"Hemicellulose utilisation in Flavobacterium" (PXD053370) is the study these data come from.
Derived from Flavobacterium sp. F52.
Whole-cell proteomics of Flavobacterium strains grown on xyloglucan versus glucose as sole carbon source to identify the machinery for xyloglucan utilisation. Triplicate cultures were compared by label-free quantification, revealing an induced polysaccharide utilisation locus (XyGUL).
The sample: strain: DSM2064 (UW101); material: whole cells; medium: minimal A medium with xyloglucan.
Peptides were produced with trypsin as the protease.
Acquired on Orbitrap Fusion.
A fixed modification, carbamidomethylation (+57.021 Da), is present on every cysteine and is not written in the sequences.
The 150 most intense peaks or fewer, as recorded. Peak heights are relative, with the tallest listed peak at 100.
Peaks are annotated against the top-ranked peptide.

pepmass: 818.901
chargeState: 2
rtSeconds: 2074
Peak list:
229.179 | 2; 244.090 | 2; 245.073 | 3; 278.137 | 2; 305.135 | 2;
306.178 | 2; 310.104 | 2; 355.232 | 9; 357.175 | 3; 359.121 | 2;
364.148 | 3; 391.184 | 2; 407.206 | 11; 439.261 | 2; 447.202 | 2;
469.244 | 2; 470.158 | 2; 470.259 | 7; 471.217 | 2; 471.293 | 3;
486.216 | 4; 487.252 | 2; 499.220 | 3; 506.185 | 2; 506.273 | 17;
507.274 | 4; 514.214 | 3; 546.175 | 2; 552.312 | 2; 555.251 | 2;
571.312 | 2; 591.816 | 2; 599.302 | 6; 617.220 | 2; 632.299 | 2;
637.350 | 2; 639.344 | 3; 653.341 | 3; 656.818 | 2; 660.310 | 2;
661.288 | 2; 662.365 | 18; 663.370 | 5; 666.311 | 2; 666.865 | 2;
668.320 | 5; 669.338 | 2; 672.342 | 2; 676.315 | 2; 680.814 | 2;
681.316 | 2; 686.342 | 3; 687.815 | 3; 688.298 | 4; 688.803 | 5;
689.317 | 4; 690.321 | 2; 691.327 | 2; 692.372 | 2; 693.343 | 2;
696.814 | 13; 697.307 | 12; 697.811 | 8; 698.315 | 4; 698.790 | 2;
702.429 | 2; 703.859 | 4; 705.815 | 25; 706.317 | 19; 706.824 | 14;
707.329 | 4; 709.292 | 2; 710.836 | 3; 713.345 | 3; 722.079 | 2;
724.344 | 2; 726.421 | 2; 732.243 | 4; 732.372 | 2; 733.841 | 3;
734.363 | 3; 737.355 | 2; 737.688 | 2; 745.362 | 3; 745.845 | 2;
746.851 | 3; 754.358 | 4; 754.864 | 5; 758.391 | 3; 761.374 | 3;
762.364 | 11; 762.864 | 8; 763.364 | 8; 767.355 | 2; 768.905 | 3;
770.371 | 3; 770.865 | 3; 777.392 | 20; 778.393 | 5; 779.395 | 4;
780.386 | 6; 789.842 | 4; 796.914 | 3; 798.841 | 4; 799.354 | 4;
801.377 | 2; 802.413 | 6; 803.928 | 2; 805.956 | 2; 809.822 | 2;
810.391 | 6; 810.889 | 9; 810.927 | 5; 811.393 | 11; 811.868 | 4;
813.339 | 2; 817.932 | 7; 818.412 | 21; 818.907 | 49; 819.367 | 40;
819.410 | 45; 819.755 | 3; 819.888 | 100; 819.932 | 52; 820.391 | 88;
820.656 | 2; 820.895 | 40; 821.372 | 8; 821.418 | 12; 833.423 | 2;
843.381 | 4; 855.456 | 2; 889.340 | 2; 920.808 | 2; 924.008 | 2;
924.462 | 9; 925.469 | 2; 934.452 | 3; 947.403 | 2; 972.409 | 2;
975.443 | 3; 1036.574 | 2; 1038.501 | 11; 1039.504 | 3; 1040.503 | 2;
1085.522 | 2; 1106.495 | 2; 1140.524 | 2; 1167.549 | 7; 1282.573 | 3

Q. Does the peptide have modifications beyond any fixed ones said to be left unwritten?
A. The answer is no.

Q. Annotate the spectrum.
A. p++ at 818.907, p++ iso1 at 819.410, y12++ at 705.815, y7 at 777.392, y12++ iso1 at 706.317, y6 at 662.365, y4 at 506.273, y12++ iso2 at 706.824, y12-H2O++ at 696.814, y9 at 1038.501, y3 at 407.206, p-NH3++ iso2 at 811.393, y13++ at 762.364, p-NH3++ iso1 at 810.889, y8 at 924.462, b3 at 355.232, y13++ iso1 at 762.864, y13++ iso2 at 763.364, b4 at 470.259, y10 at 1167.549, p-NH3++ at 810.391, b5 at 599.302, y6 iso1 at 663.370, y7 iso1 at 778.393, b7-NH3 at 843.381, internal-LQDE at 486.216, y4 iso1 at 507.274, y7 iso2 at 779.395, y12++ iso3 at 707.329, b8 at 975.443, b6 at 713.345, y9 iso1 at 1039.504, y11 at 1282.573, internal-LQD at 357.175, y8 iso1 at 925.469, internal-DEN at 359.121, internal-QD at 244.090, y9 iso2 at 1040.503, internal-DENF at 506.185

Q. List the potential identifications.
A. {"ILQDENFDGVVTMR": "99%"}

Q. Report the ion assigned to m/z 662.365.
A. The ion at m/z 662.365 is y6, corresponding to the last 6 residues (GVVTMR), charge 1+.

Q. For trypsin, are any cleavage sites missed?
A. Missed cleavages: none.